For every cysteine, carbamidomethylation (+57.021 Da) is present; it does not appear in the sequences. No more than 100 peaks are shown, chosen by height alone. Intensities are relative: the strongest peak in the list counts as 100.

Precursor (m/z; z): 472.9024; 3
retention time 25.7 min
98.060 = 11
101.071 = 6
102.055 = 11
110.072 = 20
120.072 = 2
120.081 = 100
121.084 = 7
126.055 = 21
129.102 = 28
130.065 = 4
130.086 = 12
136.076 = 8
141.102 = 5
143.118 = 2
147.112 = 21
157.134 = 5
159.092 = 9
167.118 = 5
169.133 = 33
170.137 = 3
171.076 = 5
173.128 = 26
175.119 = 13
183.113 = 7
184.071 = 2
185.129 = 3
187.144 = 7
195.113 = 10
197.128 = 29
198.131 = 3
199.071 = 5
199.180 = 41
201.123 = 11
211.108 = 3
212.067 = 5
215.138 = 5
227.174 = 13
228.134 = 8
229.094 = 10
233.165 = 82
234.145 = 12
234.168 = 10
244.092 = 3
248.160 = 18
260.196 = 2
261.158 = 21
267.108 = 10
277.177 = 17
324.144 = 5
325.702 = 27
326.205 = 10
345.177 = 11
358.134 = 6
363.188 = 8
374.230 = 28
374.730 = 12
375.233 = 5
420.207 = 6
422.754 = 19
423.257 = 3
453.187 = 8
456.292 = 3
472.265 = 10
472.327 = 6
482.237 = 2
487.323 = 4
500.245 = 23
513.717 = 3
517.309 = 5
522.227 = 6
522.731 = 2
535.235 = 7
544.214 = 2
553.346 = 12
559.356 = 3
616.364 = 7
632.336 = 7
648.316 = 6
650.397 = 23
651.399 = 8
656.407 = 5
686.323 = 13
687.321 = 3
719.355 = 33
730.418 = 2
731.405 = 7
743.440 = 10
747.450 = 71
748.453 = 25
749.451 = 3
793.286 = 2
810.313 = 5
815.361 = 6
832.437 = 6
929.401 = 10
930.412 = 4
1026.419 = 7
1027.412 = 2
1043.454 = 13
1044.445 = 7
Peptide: IFINNEWHESK
ID confidence: confident, 99%
Competing matches: none
Mods: none | Precursor mass error: +1.4 ppm | Matched intensity: 38% | Bonds covered: 9 of 10 | From protein: Retinaldehyde dehydrogenase 3 (ALDH1A3, P47895) | Protein positions: 34-44 | Residues whose order the peaks leave open: I1-F2
Interpreted peaks:
102.055 → imm(E)
110.072 → imm(H)
120.081 → imm(F)
121.084 → imm(F) 13C
129.102 → y1-H2O
130.086 → y1-NH3
147.112 → y1
159.092 → imm(W)
233.165 → a2
234.145 → y2
234.168 → a2 13C
261.158 → b2
345.177 → y3-H2O
358.134 → NNE internal
363.188 → y3
453.187 → EWH internal
482.237 → y4-H2O
500.245 → y4
513.717 → y8-NH3++
522.227 → y8++
522.731 → y8++ 13C
544.214 → NNEW internal
686.323 → y5
687.321 → y5 13C
815.361 → y6
929.401 → y7
930.412 → y7 13C
1026.419 → y8-NH3
1043.454 → y8
Another precursor seems to contribute: IIALDGDTK [z=2] - b2 227.174, y2 248.160, y4 420.207, y5 535.235, y6 648.316, y7 719.355, y8 832.437

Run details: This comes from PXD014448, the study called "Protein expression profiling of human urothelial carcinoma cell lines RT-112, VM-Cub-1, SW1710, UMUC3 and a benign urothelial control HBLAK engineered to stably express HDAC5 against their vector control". Organism(s): Homo sapiens. The proteins were cleaved with trypsin. Peptides were fragmented with HCD and the spectra were recorded on Q Exactive.